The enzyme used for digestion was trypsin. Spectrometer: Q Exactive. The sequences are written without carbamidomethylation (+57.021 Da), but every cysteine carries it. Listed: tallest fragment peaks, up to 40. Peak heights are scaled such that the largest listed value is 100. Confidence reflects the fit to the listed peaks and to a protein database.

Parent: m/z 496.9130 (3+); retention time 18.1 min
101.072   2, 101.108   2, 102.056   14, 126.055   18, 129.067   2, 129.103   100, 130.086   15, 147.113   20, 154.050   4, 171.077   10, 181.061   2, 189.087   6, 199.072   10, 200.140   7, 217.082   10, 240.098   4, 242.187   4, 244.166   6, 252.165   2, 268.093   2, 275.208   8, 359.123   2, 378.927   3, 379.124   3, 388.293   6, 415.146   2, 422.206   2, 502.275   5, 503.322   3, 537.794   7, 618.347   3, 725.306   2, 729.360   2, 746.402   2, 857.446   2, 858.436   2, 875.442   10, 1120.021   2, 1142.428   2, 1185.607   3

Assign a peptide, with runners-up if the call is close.
(-17.03)-QSSEAKEQDDLKK, probability 99%

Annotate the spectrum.
y1-H2O at 129.103, y1 at 147.113, y1-NH3 at 130.086, imm(E) at 102.056, b2 at 199.072, y7 at 875.442, a2 at 171.077, y2 at 275.208, y9(2+) at 537.794, y3 at 388.293, y8(2+) at 502.275, y4 at 503.322, y10-H2O at 1185.607, y5 at 618.347, imm(Q) at 101.072, b2-H2O at 181.061, y6 at 746.402, b7-H2O at 725.306, b4 at 415.146, y7-H2O at 857.446, imm(K) at 101.108, y4(2+) at 252.165, b3-H2O at 268.093, int QDD at 359.123

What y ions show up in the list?
y1, y2, y3, y4, y5, y6, y7, y8 and y9.

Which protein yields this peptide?
Treponemal membrane protein A (tmpA, P29721, Treponema phagedenis), residues 80 to 92; the same sequence is also encoded elsewhere (other genes: 1).